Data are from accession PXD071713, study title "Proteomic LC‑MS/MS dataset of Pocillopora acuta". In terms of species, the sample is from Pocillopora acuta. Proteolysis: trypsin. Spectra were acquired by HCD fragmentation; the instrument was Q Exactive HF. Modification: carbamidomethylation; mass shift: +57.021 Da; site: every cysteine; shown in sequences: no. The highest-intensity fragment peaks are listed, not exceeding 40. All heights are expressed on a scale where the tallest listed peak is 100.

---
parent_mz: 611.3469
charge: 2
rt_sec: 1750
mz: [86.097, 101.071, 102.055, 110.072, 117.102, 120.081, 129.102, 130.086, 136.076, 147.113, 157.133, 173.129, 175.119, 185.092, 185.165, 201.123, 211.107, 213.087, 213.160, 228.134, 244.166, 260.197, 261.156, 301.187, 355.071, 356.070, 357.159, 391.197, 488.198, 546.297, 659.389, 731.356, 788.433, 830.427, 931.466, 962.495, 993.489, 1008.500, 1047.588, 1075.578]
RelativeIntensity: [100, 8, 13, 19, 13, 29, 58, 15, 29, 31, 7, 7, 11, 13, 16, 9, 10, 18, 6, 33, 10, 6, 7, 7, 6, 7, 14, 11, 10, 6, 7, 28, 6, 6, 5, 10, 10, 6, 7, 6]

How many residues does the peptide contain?
10 residues.

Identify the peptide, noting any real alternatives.
RIEFLESSLK
Reliability: 99%

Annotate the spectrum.
86.10 = Imm-L/I, 102.06 = Imm-E, 120.08 = Imm-F, 129.10 = y1-H2O, 130.09 = y1-NH3, 147.11 = y1, 260.20 = y2, 659.39 = b5, 788.43 = b6, 962.50 = b8, 1047.59 = a9, 1075.58 = b9

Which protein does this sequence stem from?
Uncharacterized protein (pdam_00001020, A0A3M6T680, Pocillopora damicornis), residues 1222 to 1231 (other genes whose proteins hold it: 1).

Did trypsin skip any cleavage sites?
Missed cleavage count: 1; located after R1.

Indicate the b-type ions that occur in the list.
b5, b6, b8 and b9.

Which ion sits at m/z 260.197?
m/z 260.197 corresponds to y2, i.e. the last 2 residues (LK), charge 1+.